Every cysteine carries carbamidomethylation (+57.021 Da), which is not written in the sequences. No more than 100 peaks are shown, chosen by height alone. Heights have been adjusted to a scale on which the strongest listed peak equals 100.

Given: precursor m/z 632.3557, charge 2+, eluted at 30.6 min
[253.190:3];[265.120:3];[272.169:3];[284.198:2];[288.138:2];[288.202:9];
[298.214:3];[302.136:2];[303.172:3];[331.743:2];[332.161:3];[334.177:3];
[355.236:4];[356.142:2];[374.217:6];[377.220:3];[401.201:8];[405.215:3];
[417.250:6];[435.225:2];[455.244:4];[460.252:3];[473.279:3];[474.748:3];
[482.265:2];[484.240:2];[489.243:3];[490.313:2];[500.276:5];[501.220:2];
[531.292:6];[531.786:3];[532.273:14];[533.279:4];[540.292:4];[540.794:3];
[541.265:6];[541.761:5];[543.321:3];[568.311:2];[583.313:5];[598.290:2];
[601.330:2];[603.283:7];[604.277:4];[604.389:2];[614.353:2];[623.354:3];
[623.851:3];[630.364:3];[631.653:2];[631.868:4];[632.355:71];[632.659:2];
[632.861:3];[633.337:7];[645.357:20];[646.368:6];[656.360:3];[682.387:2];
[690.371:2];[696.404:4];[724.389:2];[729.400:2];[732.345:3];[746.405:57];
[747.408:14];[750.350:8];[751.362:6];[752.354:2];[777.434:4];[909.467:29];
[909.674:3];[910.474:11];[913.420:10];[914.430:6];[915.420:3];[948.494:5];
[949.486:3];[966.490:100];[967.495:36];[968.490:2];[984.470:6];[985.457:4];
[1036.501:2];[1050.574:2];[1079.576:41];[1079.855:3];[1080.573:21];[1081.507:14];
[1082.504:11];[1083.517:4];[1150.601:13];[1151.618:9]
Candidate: LALGYTLDELR
Reliability: 90%
Error: +7.7 ppm | Explained intensity: 67% | Bond coverage: 9 of 10
Marked peaks: 265.120 (int(YT)) | 288.202 (y2) | 298.214 (b3) | 334.177 (int(LGY)) | 355.236 (b4) | 405.215 (int(ALGY)) | 417.250 (y3) | 435.225 (int(LGYT)) | 455.244 (y7(2+)) | 474.748 (y8-H2O(2+)) | 531.292 (y9-H2O(2+)) | 532.273 (y4) | 533.279 (y4 M+1) | 540.292 (y9(2+)) | 540.794 (y9(2+) M+1) | 601.330 (b6-H2O) | 623.354 (p-H2O(2+)) | 623.851 (p-H2O(2+) M+1) | 632.355 (p(2+)) | 632.861 (p(2+) M+1) | 645.357 (y5) | 746.405 (y6) | 747.408 (y6 M+1) | 909.467 (y7) | 910.474 (y7 M+1) | 966.490 (y8) | 967.495 (y8 M+1) | 968.490 (y8 M+2) | 1079.576 (y9) | 1080.573 (y9 M+1) | 1150.601 (y10)
Another precursor seems to contribute: VTEAVITVPAYFNDAQR (3+), giving 374.217 (y3) | 401.201 (b4) | 489.243 (y4) | 500.276 (b5) | 603.283 (y5) | 750.350 (y6) | 913.420 (y7) | 1081.507 (y9)

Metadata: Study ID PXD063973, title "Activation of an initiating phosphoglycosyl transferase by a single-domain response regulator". Organism of origin: Myxococcus xanthus DK 1622. The protease here was trypsin. Mass spectrometer Orbitrap Exploris 480, fragmentation HCD.